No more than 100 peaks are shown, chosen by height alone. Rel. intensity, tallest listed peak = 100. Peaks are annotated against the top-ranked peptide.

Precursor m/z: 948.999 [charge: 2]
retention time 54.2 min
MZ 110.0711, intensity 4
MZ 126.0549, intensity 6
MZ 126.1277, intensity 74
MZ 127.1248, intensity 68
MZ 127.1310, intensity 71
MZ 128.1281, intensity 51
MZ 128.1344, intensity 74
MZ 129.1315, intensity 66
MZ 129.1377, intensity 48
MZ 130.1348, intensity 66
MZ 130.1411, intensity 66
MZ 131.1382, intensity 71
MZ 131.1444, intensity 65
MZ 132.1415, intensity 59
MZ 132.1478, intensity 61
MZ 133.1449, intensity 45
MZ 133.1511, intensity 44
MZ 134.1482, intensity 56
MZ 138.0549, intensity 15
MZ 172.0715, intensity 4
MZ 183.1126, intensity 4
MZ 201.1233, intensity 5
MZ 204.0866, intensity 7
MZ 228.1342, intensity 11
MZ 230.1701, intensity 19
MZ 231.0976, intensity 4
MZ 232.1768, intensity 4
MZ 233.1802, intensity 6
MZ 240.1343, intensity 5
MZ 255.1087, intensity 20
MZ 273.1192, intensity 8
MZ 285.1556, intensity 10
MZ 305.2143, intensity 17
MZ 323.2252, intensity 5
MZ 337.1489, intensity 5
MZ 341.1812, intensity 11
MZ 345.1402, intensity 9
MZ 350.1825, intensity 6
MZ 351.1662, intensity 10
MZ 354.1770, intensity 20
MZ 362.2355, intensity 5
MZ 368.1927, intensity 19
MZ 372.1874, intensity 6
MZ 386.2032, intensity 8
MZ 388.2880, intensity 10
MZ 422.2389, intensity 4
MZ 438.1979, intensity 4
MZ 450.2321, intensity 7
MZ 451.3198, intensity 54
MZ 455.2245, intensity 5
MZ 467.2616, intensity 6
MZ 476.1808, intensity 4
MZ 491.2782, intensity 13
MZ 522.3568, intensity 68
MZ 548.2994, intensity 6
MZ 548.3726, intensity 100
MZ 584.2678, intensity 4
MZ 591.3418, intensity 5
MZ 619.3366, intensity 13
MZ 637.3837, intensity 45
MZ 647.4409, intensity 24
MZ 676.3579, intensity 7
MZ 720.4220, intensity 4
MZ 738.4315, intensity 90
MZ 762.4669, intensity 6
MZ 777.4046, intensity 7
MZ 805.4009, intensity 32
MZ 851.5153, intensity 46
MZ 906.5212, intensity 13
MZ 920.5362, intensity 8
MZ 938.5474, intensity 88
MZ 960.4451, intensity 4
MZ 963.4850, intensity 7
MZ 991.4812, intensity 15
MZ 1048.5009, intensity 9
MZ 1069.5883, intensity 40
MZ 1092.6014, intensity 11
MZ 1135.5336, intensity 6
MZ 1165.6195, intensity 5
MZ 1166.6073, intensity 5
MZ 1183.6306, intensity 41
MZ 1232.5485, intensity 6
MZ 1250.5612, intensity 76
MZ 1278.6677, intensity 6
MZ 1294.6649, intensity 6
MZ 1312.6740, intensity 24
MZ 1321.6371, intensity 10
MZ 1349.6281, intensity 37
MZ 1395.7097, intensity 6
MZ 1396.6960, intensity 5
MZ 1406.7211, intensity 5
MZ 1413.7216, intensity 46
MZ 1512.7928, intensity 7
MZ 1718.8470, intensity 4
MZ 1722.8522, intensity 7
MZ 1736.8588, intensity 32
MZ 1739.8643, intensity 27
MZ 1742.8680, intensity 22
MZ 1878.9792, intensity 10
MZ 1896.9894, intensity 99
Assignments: 548.3726 (y2), 1896.9894 (parent), 1250.5612 (b10), 126.1277 (reporter), 128.1344 (reporter), 127.1310 (reporter), 131.1382 (reporter), 127.1248 (reporter), 130.1411 (reporter), 130.1348 (reporter), 129.1315 (reporter), 131.1444 (reporter), 132.1478 (reporter), 132.1415 (reporter), 134.1482 (reporter), 451.3198 (y1), 128.1281 (reporter), 129.1377 (reporter), 133.1449 (reporter), 133.1511 (reporter), 1349.6281 (b11), 805.4009 (b6), 647.4409 (y3), 305.2143 (tag ion), 991.4812 (b7), 491.2782 (b2), 906.5212 (y6), 619.3366 (b4), 1092.6014 (y7), 1321.6371 (a11), 1048.5009 (b8), 963.4850 (a7), 777.4046 (a6), 676.3579 (b5), 1135.5336 (b9), 1278.6677 (y9), 548.2994 (b3), 1232.5485 (b10-H2O), 762.4669 (y4), 591.3418 (a4), 1406.7211 (y11), 362.2355 (b1)
Matches:
* (tmtpro)-GEGAGEWGSDVPK(tmtpro) [0.99]
PTMs: a TMTpro tag on the N-terminus and a TMTpro tag on K13
Molecular formula: C71[13C]14H131N17[15N]4O27
Explained intensity: 63%
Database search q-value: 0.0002

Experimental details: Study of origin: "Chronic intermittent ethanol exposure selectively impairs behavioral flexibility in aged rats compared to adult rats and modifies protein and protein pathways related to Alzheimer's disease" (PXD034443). The sample derives from Rattus norvegicus. Conditions of this sample: material: hippocampus; time: young adult (8 weeks old at start); tmt mix: ethanol gavage and water gavage rats; fraction: 16. The protein sample was treated with trypsin for digestion. Source instrument: Q Exactive HF.